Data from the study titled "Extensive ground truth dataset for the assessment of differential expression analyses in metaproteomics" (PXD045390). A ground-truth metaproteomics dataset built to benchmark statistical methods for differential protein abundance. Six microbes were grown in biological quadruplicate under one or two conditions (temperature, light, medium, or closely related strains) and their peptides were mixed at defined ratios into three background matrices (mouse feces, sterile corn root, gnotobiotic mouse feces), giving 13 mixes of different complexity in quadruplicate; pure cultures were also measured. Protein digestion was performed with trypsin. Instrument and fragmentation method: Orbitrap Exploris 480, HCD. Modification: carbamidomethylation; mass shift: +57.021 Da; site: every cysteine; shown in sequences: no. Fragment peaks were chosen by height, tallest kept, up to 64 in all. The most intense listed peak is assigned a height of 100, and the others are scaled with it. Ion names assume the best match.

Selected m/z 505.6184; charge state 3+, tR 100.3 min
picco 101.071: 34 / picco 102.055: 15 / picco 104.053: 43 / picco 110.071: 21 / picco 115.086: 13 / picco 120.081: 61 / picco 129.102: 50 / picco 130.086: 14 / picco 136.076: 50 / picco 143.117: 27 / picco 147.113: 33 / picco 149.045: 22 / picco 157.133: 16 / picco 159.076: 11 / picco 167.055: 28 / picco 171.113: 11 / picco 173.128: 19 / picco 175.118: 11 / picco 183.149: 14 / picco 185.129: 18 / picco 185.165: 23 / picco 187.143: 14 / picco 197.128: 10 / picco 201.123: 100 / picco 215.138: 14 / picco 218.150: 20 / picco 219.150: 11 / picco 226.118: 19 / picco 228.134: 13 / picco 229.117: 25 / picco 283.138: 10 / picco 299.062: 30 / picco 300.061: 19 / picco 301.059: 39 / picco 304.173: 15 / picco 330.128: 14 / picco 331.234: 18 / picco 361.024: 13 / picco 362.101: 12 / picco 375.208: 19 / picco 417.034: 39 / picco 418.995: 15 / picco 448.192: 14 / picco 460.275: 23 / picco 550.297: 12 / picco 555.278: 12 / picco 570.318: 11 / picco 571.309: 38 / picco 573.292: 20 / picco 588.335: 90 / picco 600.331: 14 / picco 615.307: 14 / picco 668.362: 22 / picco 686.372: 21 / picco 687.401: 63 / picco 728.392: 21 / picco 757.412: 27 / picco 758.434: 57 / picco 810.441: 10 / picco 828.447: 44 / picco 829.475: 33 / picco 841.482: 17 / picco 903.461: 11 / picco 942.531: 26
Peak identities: 101.071 Q immonium, 102.055 E immonium, 129.102 y1-18, 130.086 y1-17, 143.117 AV-28 internal, 147.113 y1, 157.133 IA-28 internal, 171.113 AV internal, 185.129 IA internal, 187.143 TI-28 internal, 197.128 TI-18 internal, 201.123 a2, 215.138 TI internal, 218.150 y2, 228.134 VQ internal, 229.117 b2, 331.234 y3, 460.275 y4, 555.278 b5-18, 570.318 y5-18, 571.309 y5-17, 573.292 b5, 588.335 y5, 668.362 b6-18, 686.372 b6, 687.401 y6, 757.412 b7, 758.434 y7, 810.441 b8-18, 828.447 b8, 829.475 y8
Sequences that fit: {"DLDKTIAAVQELAK": "confident"}
Precursor error: -1.2 ppm
Share of listed intensity explained: 56%
Cleavages seen: 10 of 13
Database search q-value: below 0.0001
Measured neutral mass: 1513.833 Da